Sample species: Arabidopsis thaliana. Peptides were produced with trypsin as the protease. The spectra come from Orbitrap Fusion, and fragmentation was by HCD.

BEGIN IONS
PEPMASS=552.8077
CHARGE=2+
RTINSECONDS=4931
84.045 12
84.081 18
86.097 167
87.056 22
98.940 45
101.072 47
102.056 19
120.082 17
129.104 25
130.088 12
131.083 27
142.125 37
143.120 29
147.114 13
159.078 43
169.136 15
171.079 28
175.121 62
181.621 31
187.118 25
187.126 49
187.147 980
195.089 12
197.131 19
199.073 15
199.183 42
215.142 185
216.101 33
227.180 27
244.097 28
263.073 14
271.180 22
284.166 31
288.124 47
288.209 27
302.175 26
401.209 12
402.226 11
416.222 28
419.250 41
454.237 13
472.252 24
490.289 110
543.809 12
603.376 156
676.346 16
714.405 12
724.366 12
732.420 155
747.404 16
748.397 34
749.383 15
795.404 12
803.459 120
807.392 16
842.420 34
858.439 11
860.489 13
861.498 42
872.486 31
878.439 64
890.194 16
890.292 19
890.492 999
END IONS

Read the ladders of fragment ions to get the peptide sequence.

Since the precursor at m/z 552.8077 has charge 2+, its neutral mass is 1103.601 Da.

Reading the y ions from the C-terminus, with water plus a proton (19.018) as the start:
y1 175.121: +156.103 = R
y2 288.209: +113.088 = L/I
y3 419.250: +131.041 = M
y4 490.289: +71.039 = A
y5 603.376: +113.087 = L/I
y6 732.420: +129.044 = E
y7 803.459: +71.039 = A
y8 890.492: +87.033 = S
Subtract the last y ion from the whole peptide (MH+): 214.12 = a gap that fits L/I + T (order open)

Series: b; read from: N-terminus; start: a proton (1.007):
b2 215.142: +214.135 = a gap that fits L/I + T (order open)
b3 302.175: +87.033 = S

These singly charged ions give only part of the sequence: <214.135>SAELAMLR. L is written for L/I.

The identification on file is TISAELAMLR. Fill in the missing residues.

The gap of 214.135 is TI, calculated 214.132.
The whole peptide comes to 1103.601 Da, against 1103.601 measured.

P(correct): 99%
Matched peaks: 84.045 is E-H2O immonium | 86.097 is L/I immonium | 102.056 is E immonium | 131.083 is int SA-CO | 159.078 is int SA | 175.121 is y1 | 187.147 is a2 | 197.131 is b2-H2O | 215.142 is b2 | 271.180 is y2-NH3 | 284.166 is b3-H2O | 288.124 is int SAE | 288.209 is y2 | 302.175 is b3 | 401.209 is int ISAE | 419.250 is y3 | 490.289 is y4 | 543.809 is parent-H2O++ | 603.376 is y5 | 714.405 is y6-H2O | 732.420 is y6 | 803.459 is y7 | 872.486 is y8-H2O | 890.492 is y8